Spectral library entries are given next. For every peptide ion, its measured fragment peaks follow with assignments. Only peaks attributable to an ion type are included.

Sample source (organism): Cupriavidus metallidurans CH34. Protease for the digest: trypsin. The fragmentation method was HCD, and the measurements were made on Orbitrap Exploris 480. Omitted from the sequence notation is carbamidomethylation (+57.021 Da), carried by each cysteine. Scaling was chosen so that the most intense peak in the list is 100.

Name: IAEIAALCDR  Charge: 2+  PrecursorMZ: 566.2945
157.133   53 = a2
173.091   3 = internal AE-CO
175.119   30 = y1
185.128   76 = b2
201.087   16 = internal AE
215.139   17 = internal EI-CO
243.134   6 = internal EI
256.166   4 = internal IAA
286.176   5 = a3
290.145   3 = y2
296.161   7 = b3-H2O
314.171   56 = b3
450.175   13 = y3
563.259   24 = y4
634.296   48 = y5
688.310   3 = y6-NH3
705.334   100 = y6
818.425   51 = y7
929.455   7 = y8-H2O
930.435   4 = y8-NH3
947.459   40 = y8
1018.496   32 = y9
Estimated confidence: 99%

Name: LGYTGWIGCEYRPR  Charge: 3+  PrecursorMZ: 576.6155
159.076   33 = internal TG
159.092   36 = immonium W
171.113   17 = b2
175.119   16 = y1
193.097   13 = internal GY-CO
221.093   7 = internal GY
244.108   17 = internal GW
272.172   25 = y2
296.171   10 = y4++
304.129   8 = internal GYT-H2O
322.138   9 = internal GYT
345.155   17 = internal TGW
379.162   7 = internal GYTG
469.219   30 = y7++
525.761   33 = y8++
591.335   10 = y4
618.798   25 = y9++
647.311   100 = y10++
697.835   81 = y11++
779.367   23 = y12++
798.877   9 = y13-H2O++
799.366   6 = y13-NH3++
807.876   83 = y13++
920.412   36 = y7-NH3
937.433   19 = y7
1033.486   20 = y8-NH3
Estimated confidence: 99%

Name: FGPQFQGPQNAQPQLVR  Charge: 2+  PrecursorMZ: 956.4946
175.119   32 = y1
283.141   26 = internal GPQ
339.202   15 = internal PQL
430.210   28 = b4
612.384   51 = y5
740.433   20 = y6
811.479   22 = y7
1150.634   57 = y10
1207.651   100 = y11
1318.706   15 = y12-NH3
1335.722   32 = y12
1482.782   33 = y13
1483.793   45 = y13 isotope
Estimated confidence: 99%

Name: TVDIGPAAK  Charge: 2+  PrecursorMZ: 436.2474
127.087   1 = internal GP-CO
129.102   6 = y1-H2O
130.086   1 = y1-NH3
141.102   1 = internal PA-CO
147.113   3 = y1
155.081   2 = internal GP
169.097   2 = internal PA
173.128   100 = a2
200.139   1 = y2-H2O
201.123   16 = b2
215.103   2 = internal VD
218.150   8 = y2
226.119   6 = internal GPA
240.134   2 = internal PAA
286.138   1 = internal DIG
289.186   1 = y3
297.156   4 = internal GPAA
316.150   6 = b3
383.192   1 = internal DIGP
386.240   11 = y4
443.261   22 = y5
556.343   11 = y6
653.354   1 = y7-H2O
654.351   2 = b7
671.371   33 = y7
770.439   2 = y8
Estimated confidence: 99%